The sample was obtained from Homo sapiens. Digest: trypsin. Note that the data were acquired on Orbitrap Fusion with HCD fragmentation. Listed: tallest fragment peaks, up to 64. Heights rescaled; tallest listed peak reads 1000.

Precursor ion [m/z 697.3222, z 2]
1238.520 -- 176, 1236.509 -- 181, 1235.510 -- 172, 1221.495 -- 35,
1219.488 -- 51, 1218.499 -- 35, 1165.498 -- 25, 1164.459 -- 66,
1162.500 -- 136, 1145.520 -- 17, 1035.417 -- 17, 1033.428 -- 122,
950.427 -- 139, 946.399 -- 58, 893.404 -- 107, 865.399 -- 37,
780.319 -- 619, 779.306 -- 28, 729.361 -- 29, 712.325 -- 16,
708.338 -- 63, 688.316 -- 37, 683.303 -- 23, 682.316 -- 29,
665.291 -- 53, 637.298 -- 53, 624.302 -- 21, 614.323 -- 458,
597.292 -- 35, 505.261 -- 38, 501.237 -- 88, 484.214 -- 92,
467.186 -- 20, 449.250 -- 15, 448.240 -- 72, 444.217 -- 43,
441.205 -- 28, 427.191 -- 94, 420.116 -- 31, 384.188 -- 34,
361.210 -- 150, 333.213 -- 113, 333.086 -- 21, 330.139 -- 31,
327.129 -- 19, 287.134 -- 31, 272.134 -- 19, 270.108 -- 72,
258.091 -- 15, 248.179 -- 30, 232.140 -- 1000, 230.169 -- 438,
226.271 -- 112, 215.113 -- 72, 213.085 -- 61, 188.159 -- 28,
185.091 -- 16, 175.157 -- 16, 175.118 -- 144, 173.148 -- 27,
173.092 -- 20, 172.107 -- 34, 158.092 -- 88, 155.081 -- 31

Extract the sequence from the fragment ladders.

The precursor m/z of 697.3222 at charge 2+ translates to a neutral mass of 1392.630 Da.

y ladder as read from the C-terminus, with water plus a proton (19.018) as the base:
y1 175.118: +156.100 = R
y2 232.140: +57.022 = G
y4 444.217: +212.077 = possibly D + P
y5 501.237: +57.020 = G
y6 614.323: +113.086 = L/I
y? 946.399: +332.076 = an unresolved gap
y? 1033.428: +87.029 = S
What remains between the final y ion and the whole peptide (MH+)? 360.21 = M with the terminal +229.16

b series, N-terminal end first, starting from the mass of a proton (1.007):
b1 361.210: +360.203 = M with the terminal +229.16
b2 448.240: +87.030 = S
b3 505.261: +57.021 = G
b4 665.291: +160.030 = C(+57.02)
b5 780.319: +115.028 = D
b6 893.404: +113.085 = L/I
b7 950.427: +57.023 = G
b9 1162.500: +212.073 = possibly D + P
Remaining mass between the last b ion and MH+ - H2O: 213.13 = possibly G + R, or N + V

The steps fix [TMT6plex]-MSGC[Carbamidomethyl]DLG[212.073 Da]GR, where a mass stands for residues that they leave open. L stands for leucine or isoleucine, which have the same mass.

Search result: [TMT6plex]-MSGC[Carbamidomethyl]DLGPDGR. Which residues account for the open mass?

212.073 = PD (calculated 212.080)
Total: 1392.633 Da calculated, 1392.630 Da from the precursor.

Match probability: 99%
What each peak is:
m/z 175.118: y1
m/z 232.140: y2
m/z 444.217: y4
m/z 501.237: y5
m/z 614.323: y6
m/z 946.399: y9
m/z 1033.428: y10
m/z 361.210: b1
m/z 448.240: b2
m/z 505.261: b3
m/z 665.291: b4
m/z 780.319: b5
m/z 893.404: b6
m/z 950.427: b7
m/z 1162.500: b9
m/z 158.092: y1-NH3
m/z 215.113: y2-NH3
m/z 330.139: y3-NH3
m/z 427.191: y4-NH3
m/z 484.214: y5-NH3
m/z 597.292: y6-NH3
m/z 712.325: y7-NH3
m/z 333.213: a1
m/z 637.298: a4
m/z 688.316: p-H2O^2+
m/z 155.081: internal GP
m/z 185.091: internal PD-CO
m/z 213.085: internal PD
m/z 270.108: internal GPD
m/z 327.129: internal GPDG
m/z 333.086: internal GC[Carbamidomethyl]D
m/z 420.116: internal SGC[Carbamidomethyl]D
m/z 230.169: tag ion